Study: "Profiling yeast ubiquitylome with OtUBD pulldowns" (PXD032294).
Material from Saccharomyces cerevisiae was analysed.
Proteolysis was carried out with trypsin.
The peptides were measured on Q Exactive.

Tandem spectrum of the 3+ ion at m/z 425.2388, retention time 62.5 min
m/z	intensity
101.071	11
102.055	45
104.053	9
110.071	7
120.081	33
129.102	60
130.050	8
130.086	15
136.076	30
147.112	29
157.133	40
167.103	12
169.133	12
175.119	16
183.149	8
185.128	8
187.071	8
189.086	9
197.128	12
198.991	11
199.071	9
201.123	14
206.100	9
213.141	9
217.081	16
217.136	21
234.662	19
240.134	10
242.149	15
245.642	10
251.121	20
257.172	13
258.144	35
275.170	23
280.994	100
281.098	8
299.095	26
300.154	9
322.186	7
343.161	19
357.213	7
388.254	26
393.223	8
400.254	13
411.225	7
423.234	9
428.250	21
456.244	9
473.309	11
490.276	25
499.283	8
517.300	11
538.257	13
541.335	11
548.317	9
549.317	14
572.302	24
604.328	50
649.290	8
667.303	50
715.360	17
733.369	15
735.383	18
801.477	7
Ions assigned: 101.071 = immonium Q, 102.055 = immonium E, 129.102 = y1-H2O, 130.086 = y1-NH3, 147.112 = y1, 258.144 = y2-NH3, 275.170 = y2, 300.154 = internal DAL, 357.213 = b3, 388.254 = y3, 400.254 = a4, 411.225 = b4-NH3, 428.250 = b4, 499.283 = y4-H2O, 517.300 = y4, 541.335 = b5, 572.302 = y10-NH3 2+, 604.328 = y5, 715.360 = y6-H2O, 733.369 = y6
Top hit: IKDALESEIQK, 99%
Cleavages seen: 8 of 10 | Protein match: Signal recognition particle receptor subunit beta (SRP102, P36057) | Residues: 167-177 | Taxon: Saccharomyces cerevisiae | Observed mass: 1272.695 Da | Residues whose order the peaks leave open: I1-D3